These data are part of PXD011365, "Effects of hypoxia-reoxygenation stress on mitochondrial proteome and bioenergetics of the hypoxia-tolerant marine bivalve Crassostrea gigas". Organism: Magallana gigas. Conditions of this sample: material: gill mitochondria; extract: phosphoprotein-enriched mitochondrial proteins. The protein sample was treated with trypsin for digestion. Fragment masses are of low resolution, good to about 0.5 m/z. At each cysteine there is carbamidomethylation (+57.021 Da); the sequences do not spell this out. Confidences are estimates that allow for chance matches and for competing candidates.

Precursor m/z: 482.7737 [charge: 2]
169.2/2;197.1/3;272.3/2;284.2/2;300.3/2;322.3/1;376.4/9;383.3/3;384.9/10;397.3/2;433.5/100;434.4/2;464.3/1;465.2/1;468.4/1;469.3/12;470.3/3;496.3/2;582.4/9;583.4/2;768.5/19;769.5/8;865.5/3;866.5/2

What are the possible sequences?
VPWIFFR
Confidence: confident

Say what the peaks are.
mz,ion
433.5,y6++
768.5,y5
469.3,y3
384.9,y5++
582.4,y4
769.5,y5 isotope
383.3,b3
197.1,b2
470.3,y3 isotope
865.5,y6
583.4,y4 isotope
169.2,a2
866.5,y6 isotope
496.3,b4
322.3,y2

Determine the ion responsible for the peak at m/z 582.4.
You are looking at y4 at m/z 582.4, which corresponds to the last 4 residues (IFFR), charge 1+.